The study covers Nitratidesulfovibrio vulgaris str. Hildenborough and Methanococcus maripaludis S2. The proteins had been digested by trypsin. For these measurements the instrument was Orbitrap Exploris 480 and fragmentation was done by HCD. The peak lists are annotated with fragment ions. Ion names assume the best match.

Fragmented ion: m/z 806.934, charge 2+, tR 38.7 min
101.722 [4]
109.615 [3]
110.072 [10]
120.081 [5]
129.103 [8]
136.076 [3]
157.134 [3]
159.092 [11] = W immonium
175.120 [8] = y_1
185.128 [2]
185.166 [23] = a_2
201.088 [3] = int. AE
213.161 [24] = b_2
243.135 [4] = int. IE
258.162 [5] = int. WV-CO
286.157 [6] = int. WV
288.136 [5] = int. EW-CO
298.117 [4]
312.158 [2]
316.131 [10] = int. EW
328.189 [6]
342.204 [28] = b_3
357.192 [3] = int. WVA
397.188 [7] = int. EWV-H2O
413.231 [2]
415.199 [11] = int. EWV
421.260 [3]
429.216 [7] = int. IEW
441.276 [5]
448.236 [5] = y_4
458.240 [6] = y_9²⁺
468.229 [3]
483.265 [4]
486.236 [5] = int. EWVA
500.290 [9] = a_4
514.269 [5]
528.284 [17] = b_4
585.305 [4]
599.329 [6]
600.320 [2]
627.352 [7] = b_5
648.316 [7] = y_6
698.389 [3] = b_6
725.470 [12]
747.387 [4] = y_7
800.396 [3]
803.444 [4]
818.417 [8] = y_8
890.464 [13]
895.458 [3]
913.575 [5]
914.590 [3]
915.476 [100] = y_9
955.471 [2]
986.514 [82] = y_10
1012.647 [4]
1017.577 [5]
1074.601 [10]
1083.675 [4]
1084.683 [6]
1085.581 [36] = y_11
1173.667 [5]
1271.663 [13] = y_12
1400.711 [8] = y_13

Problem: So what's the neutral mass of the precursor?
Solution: In daltons, 1611.853, from (m/z − 1.00728) × 2.

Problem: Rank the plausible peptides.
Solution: VIEWVAPAVAEAAMR
Chance of being right: 99%

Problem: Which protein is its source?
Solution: NADP-dependent malic enzyme-related protein (DVU_0414, Q72F04, Nitratidesulfovibrio vulgaris), residues 386 to 400.

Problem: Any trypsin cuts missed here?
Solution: No missed sites.

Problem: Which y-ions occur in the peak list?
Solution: y1, y4, y6, y7, y8, y9, y10, y11, y12 and y13.